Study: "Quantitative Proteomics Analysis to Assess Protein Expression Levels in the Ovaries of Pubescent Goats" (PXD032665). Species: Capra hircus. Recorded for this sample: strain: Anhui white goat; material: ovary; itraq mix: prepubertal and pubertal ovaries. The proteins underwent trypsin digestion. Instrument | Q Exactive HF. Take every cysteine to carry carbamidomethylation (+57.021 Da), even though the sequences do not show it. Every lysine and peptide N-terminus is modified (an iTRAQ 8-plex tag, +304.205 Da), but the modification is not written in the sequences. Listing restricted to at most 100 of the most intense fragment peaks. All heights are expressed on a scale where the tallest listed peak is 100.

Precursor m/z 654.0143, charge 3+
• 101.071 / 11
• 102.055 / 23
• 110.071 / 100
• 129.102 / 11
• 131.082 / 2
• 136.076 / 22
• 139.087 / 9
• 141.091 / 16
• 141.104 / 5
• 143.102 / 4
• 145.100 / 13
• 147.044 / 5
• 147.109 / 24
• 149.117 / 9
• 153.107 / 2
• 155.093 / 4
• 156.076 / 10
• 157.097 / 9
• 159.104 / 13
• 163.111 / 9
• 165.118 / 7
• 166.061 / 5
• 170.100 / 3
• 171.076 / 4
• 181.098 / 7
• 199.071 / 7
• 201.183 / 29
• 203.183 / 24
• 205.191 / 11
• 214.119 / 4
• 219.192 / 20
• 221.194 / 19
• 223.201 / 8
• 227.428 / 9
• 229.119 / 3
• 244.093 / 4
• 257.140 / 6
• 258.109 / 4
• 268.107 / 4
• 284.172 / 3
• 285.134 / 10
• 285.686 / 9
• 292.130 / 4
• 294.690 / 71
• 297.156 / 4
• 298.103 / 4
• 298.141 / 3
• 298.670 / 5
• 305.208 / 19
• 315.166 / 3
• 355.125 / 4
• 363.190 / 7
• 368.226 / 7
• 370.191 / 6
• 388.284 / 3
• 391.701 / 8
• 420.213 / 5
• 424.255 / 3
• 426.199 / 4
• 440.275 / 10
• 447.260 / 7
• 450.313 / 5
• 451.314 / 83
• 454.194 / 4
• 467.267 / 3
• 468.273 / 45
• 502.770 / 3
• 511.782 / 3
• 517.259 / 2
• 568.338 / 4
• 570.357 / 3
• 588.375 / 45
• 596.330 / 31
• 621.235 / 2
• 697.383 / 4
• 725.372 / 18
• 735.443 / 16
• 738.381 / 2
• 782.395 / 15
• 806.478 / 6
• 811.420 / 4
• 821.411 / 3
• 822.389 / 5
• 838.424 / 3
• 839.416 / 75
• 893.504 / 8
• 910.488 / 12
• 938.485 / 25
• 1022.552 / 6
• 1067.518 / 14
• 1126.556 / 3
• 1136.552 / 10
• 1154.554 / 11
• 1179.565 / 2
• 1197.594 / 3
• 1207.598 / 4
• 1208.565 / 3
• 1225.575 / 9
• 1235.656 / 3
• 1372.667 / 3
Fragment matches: imm Q (101.071) | imm E (102.055) | imm H (110.071) | internal-GV-CO (129.102) | imm Y (136.076) | internal-GV (157.097) | internal-GGV (214.119) | internal-VE (229.119) | internal-EGG (244.093) | internal-FH-CO (257.140) | internal-QE (258.109) | internal-FH (285.134) | y_2^2 (294.690) | cleaved tag (305.208) | y_3^2 (368.226) | a_1 (440.275) | y_5^2 (447.260) | y_1 (451.314) | b_1 (468.273) | y_6-H2O^2 (502.770) | y_6^2 (511.782) | a_2 (568.338) | y_2 (588.375) | b_2 (596.330) | a_3 (697.383) | b_3 (725.372) | y_3 (735.443) | y_11-NH3^2 (738.381) | b_4 (782.395) | y_4 (806.478) | a_5 (811.420) | b_5-H2O (821.411) | b_5-NH3 (822.389) | b_5 (839.416) | y_5 (893.504) | a_6 (910.488) | b_6 (938.485) | y_6 (1022.552) | b_7 (1067.518) | a_8 (1126.556) | b_8-H2O (1136.552) | b_8 (1154.554) | b_9-H2O (1207.598) | b_9-NH3 (1208.565) | y_9 (1235.656) | b_10 (1372.667)
Possible peptides:
1. YQEGGVESAFHK, very high, 99%
Modifications: only the fixed ones | Theoretical neutral mass: 1959.0311 Da | Precursor mass error: -5.1 ppm | Bonds covered: 11 of 11 | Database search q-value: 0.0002 | Order not shown by the fragments: none